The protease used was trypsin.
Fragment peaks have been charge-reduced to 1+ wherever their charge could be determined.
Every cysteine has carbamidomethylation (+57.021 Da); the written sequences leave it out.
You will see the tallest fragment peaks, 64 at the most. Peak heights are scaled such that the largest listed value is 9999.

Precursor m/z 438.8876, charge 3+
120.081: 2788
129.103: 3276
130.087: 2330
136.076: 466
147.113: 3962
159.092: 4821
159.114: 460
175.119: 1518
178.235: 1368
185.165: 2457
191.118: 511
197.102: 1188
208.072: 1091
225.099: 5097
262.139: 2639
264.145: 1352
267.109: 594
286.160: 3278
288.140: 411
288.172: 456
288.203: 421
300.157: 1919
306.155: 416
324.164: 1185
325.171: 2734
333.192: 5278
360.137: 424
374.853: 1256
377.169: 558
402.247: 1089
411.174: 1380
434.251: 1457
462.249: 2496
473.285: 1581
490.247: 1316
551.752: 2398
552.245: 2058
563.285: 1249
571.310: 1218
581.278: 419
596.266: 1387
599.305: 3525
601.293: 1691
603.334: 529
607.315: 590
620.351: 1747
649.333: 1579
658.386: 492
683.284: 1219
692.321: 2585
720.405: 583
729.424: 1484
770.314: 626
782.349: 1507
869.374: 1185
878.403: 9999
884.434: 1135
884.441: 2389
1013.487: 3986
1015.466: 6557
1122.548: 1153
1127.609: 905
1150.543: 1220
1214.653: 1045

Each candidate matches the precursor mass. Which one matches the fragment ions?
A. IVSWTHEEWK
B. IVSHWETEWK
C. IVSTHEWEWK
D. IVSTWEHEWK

Select B (IVSHWETEWK). The b and y ion matches total 5 for A, 8 for B, 5 for C and 6 for D.

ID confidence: 99%
Peaks accounted for: 129.103 [y1-18], 130.087 [y1-17], 147.113 [y1], 159.092 [imm W], 185.165 [a2], 306.155 [int VSH-18], 324.164 [int VSH], 333.192 [y2], 551.752 [y8^2], 563.285 [y4], 601.293 [y9^2], 692.321 [y5], 878.403 [y6], 1015.466 [y7], 1150.543 [b9-18]